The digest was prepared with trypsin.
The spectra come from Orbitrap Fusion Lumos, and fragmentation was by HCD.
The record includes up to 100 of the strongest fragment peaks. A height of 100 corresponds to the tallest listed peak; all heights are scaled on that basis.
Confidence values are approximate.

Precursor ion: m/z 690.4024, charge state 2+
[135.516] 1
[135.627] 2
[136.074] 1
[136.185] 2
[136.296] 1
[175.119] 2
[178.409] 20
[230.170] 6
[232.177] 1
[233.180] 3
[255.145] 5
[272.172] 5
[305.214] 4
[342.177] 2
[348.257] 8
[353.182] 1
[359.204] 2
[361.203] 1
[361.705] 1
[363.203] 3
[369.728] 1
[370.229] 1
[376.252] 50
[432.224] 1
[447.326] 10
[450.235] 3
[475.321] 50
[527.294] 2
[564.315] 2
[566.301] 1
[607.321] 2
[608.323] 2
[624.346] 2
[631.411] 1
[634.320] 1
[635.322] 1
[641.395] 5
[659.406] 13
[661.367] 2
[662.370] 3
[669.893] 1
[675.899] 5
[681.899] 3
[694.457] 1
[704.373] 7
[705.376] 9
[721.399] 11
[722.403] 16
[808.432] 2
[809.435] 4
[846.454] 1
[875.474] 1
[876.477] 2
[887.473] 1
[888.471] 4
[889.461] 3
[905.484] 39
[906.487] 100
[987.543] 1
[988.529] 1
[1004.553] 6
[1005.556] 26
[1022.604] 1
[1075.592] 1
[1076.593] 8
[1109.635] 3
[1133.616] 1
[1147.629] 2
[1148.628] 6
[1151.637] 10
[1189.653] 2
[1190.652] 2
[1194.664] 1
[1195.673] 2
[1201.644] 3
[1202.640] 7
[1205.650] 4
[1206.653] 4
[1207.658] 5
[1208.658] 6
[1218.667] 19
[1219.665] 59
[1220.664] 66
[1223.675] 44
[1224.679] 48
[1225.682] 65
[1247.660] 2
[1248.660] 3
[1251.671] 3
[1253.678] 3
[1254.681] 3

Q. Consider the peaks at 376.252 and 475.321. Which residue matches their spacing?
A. The difference is 99.069, which corresponds to valine (V), residue mass 99.068.

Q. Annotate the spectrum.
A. 175.119 (y1 +R), 272.172 (y2 +P), 359.204 (y3 +S), 527.294 (y5 +PA), 624.346 (y6 +P), 721.399 (y7 +P), 361.203 (y7²⁺), 808.432 (y8 +S), 905.484 (y9 +P), 1004.553 (y10 +V), 376.252 (b1 +(tmtpro)-A), 475.321 (b2 +V), 659.406 (b4 +PS), 255.145 (y2-NH3), 342.177 (y3-NH3), 607.321 (y6-NH3), 704.373 (y7-NH3), 887.473 (y9-H2O), 641.395 (b4-H2O), 348.257 (a1), 447.326 (a2), 631.411 (a4), 353.182 (int. PPAS), 363.203 (int. PPPA), 450.235 (int. PPPAS), 305.214 (whole tag)

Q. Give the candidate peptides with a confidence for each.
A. (tmtpro)-AVPSPPPASPR
Chance of being right: 99%
Runners-up: n/a